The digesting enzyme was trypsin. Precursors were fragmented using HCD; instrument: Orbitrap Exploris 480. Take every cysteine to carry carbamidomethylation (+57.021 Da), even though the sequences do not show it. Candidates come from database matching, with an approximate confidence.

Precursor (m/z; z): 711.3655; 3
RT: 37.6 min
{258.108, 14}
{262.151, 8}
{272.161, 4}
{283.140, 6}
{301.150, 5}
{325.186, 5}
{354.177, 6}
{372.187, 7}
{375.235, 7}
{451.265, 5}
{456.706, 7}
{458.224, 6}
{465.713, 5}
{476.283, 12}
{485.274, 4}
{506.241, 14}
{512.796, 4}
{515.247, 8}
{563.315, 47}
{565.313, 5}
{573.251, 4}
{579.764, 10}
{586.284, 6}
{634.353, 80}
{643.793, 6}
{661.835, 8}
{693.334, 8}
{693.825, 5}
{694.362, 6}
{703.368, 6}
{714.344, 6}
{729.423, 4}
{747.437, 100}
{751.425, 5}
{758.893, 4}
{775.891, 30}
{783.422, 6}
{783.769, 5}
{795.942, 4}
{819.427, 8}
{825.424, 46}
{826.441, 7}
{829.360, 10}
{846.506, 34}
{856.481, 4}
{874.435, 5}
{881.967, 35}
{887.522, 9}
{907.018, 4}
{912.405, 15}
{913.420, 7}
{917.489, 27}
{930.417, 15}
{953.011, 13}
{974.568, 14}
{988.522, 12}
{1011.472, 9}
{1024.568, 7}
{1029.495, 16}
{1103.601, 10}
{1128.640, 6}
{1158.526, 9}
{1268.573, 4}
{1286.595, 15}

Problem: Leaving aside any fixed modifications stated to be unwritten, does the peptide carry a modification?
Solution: The answer is no.

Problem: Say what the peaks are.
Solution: EQ internal 258.108; y2 262.151; b3 272.161; b4-H2O 325.186; y3 375.235; b5 458.224; y4 476.283; y5 563.315; b6 586.284; y6 634.353; b8 714.344; y7-H2O 729.423; y7 747.437; b9 829.360; y8 846.506; b10-H2O 912.405; b10 930.417; y9 974.568; b11-H2O 1011.472; b11 1029.495; y10 1103.601; b12 1158.526; b13-H2O 1268.573; b13 1286.595

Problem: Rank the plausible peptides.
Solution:
1. LASADQGADTVEQVIASTLSR: almost certain, 99%

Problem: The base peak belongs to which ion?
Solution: m/z 747.437, ion y7, the last 7 residues (IASTLSR), charge 1+.

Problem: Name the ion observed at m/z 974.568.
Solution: m/z 974.568 is due to y9, that is, the last 9 residues (QVIASTLSR), charge 1+.